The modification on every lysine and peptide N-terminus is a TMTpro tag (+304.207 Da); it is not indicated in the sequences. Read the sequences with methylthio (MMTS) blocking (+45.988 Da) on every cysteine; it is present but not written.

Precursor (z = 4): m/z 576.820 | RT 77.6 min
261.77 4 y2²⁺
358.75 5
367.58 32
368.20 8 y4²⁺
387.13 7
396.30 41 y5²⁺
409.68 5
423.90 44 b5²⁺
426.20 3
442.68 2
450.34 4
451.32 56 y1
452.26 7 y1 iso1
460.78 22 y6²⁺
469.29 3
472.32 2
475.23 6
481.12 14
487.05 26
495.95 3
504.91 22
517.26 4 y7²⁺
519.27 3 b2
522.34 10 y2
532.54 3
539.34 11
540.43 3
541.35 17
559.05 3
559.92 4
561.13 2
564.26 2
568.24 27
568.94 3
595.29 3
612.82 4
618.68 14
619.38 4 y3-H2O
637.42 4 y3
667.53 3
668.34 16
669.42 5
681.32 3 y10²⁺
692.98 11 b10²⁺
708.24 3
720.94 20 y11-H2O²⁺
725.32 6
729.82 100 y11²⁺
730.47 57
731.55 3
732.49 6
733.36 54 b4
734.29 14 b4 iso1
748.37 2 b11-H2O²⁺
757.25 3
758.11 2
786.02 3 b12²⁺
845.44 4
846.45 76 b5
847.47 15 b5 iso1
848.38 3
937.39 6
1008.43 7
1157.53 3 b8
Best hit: VDVDIPDVNIEGPDAK
Posterior probability: 0.90
Could also be: VDIDVPDVNIEGPDAK (prob. 0.05)
Mods: only the fixed ones
Molecular formula: C89[13C]14H168N20[15N]4O34
Explained intensity: 59%
Bond coverage: 12 of 15
Protein match: Neuroblast differentiation-associated protein AHNAK (AHNAK, Q09666)
Species: Homo sapiens
Neutral mass: 2303.251 Da

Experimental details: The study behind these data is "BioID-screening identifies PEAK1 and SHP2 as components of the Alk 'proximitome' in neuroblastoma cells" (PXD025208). Origin (species): Homo sapiens. Conditions of this sample: strain: neuroblastoma cell line expressing inducible ALK-BirA*; material: cells; extract: streptavidin pull-down of biotinylated proteins. Proteolytic enzyme: trypsin. Setup: Orbitrap Fusion Lumos, CID. Fragment masses are of low resolution, good to about 0.5 m/z.